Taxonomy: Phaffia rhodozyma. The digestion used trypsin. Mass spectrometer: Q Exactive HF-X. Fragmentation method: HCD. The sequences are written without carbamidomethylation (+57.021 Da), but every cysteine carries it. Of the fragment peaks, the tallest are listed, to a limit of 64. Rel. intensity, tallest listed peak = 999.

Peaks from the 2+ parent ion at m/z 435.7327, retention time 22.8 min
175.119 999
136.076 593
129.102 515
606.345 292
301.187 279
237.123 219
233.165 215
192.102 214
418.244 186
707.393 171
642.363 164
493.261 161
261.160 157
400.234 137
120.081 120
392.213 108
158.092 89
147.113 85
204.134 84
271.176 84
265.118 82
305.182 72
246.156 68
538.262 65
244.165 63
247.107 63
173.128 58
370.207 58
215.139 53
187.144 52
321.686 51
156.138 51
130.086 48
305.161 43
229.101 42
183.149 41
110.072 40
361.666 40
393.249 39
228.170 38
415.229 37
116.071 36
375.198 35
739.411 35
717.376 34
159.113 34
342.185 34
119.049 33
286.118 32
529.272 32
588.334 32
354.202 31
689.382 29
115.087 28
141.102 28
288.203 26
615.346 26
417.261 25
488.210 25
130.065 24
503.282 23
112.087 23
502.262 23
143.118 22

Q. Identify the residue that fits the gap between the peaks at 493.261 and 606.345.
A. A residue mass of 113.084, that of leucine or isoleucine (L/I), matches the observed gap of 113.084.

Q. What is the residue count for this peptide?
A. 8 amino acid residues.

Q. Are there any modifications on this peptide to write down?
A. No.

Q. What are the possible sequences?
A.
1) YTLTSTGK (99%)

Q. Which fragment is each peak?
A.
  129.102 y_1-H2O
  130.086 y_1-NH3
  136.076 Imm-Y
  147.113 y_1
  204.134 y_2
  237.123 a_2
  247.107 b_2-H2O
  265.118 b_2
  305.182 y_3
  354.202 y_7^2
  392.213 y_4
  493.261 y_5
  588.334 y_6-H2O
  606.345 y_6
  689.382 y_7-H2O
  707.393 y_7

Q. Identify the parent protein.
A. Aspartic protease (pr1, O60020), residues 137 to 144.

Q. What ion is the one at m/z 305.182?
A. The signal at m/z 305.182 corresponds to y_3, namely the last 3 residues (TGK), charge 1+.

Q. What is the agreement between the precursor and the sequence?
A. The error is +1.6 ppm, given a calculated m/z of 435.7320.

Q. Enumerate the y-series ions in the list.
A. y1, y2, y3, y4, y5, y6 and y7.